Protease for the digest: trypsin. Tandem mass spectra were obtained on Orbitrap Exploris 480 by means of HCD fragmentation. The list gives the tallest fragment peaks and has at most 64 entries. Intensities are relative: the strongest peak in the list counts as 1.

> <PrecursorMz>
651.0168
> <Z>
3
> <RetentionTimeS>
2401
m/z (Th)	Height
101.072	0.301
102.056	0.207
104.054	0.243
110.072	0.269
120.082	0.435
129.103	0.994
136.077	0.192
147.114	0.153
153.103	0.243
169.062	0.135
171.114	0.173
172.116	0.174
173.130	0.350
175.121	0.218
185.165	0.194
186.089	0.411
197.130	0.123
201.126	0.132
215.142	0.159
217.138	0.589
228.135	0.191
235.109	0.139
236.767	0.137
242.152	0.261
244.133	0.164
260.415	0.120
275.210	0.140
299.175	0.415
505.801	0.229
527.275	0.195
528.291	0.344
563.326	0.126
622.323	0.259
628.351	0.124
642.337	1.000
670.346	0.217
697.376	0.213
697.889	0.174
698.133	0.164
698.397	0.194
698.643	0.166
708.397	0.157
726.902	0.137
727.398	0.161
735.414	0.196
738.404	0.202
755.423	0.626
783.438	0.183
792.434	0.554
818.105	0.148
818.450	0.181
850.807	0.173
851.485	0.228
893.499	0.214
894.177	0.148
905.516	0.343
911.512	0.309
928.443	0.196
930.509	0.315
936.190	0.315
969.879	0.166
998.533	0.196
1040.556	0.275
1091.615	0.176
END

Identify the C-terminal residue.
Arginine, R.

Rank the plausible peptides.
ANLLEEIQEGVINGQAPR (confidence 99%)

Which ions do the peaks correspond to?
101.072 -> immonium Q; 102.056 -> immonium E; 169.062 -> b2-NH3; 175.121 -> y1; 186.089 -> b2; 299.175 -> b3; 528.291 -> y5; 642.337 -> y6; 670.346 -> b6; 755.423 -> y7; 783.438 -> b7; 911.512 -> y9; 1040.556 -> y10

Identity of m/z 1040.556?
The peak at m/z 1040.556 is the ion y10, which here means the last 10 residues (EGVINGQAPR), charge 1+.

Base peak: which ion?
The signal at m/z 642.337 is annotated y6: the last 6 residues (NGQAPR), charge 1+.

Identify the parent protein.
Cobalamin (Vitamin B12)-binding domain protein (DEACI_0101, A0A8S0W1L1), residues 2 to 19.